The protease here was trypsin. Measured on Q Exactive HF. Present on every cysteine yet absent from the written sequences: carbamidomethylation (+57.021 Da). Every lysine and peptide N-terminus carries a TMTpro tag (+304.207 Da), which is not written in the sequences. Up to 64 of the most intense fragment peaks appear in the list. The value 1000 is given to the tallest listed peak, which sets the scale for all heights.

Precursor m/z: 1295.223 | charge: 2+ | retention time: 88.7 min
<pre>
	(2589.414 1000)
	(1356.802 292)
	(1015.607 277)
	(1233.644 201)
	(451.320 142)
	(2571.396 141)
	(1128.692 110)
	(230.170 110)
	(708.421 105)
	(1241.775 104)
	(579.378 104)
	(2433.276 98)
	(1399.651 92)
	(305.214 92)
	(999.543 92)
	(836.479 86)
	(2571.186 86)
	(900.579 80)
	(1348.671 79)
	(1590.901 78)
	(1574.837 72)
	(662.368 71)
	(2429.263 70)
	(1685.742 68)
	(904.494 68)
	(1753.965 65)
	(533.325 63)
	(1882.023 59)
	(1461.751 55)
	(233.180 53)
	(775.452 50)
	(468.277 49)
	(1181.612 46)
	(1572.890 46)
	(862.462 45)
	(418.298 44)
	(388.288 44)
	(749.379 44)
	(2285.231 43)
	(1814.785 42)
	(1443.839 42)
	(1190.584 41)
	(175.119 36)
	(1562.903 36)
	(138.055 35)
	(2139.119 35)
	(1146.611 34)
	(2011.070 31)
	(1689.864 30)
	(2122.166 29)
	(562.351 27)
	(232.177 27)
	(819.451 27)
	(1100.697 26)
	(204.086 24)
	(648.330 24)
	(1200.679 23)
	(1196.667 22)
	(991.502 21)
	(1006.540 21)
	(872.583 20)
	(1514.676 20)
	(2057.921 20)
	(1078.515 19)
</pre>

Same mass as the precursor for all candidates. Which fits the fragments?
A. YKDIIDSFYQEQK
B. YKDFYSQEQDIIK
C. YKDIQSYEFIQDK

Option: A; peptide: YKDIIDSFYQEQK.

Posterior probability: 99%
Peak labels: [(1356.802, "b(6)"), (1015.607, "b(3)"), (1233.644, "y(7)"), (451.320, "y(1)"), (1128.692, "b(4)"), (708.421, "y(3)"), (1241.775, "b(5)"), (579.378, "y(2)"), (305.214, "cleaved tag"), (999.543, "y(5)"), (836.479, "y(4)"), (900.579, "b(2)"), (1348.671, "y(8)"), (1590.901, "b(8)"), (1574.837, "y(10)"), (1753.965, "b(9)"), (1882.023, "b(10)"), (1461.751, "y(9)"), (468.277, "b(1)"), (1572.890, "b(8)-H2O"), (1443.839, "b(7)"), (1562.903, "a(8)"), (2139.119, "b(12)"), (1146.611, "y(6)"), (2011.070, "b(11)"), (1689.864, "y(11)"), (2122.166, "y(12)"), (562.351, "y(2)-NH3"), (819.451, "y(4)-NH3"), (1100.697, "a(4)"), (872.583, "a(2)")]
Another precursor seems to contribute: LDEIEGNDCTFEITGSTVER [z=2] - y(1) 175.119, b(2) 533.325, y(6) 648.330, b(3) 662.368, y(7) 749.379, b(4) 775.452, y(8) 862.462, b(5) 904.494, y(9) 991.502, b(8) 1190.584, y(12) 1399.651, y(13) 1514.676, y(15) 1685.742, y(16) 1814.785